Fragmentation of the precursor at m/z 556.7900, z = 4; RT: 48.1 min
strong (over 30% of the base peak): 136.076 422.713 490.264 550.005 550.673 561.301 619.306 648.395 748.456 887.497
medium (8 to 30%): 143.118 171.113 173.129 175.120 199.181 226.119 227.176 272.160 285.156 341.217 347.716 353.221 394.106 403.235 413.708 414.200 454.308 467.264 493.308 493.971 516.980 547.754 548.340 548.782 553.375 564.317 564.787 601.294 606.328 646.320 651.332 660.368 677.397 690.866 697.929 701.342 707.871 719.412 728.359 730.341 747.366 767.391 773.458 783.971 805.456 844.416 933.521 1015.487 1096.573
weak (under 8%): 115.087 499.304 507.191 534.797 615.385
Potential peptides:
  ILHAELQQYLGNPQESLDR - 99%
Theoretical neutral mass: 2223.1284 Da
Matched intensity: 44%
Protein: Trafficking protein particle complex subunit 12 (TRAPPC12, Q8WVT3)
Location: 482-500
Protein's organism: Homo sapiens
Observed mass: 2223.131 Da
Interpreted peaks: Imm-Y at 136.076 | int. LG-CO at 143.118 | int. LG at 171.113 | y1 at 175.120 | a2 at 199.181 | int. PQ at 226.119 | b2 at 227.176 | int. LGN at 285.156 | y3 at 403.235 | y7-H2O^2 at 413.708 | y7-NH3^2 at 414.200 | y7^2 at 422.713 | b8^2 at 467.264 | y4 at 490.264 | b5 at 564.317 | y10^2 at 564.787 | y5-H2O at 601.294 | y5 at 619.306 | y11^2 at 646.320 | b6 at 677.397 | b12^2 at 690.866 | y12-H2O^2 at 701.342 | y6-NH3 at 730.341 | y6 at 747.366 | b7 at 805.456 | y7 at 844.416 | b8 at 933.521 | y9 at 1015.487 | b9 at 1096.573

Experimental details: The sample originates from Homo sapiens. Protease used: trypsin. Fragmentation = HCD.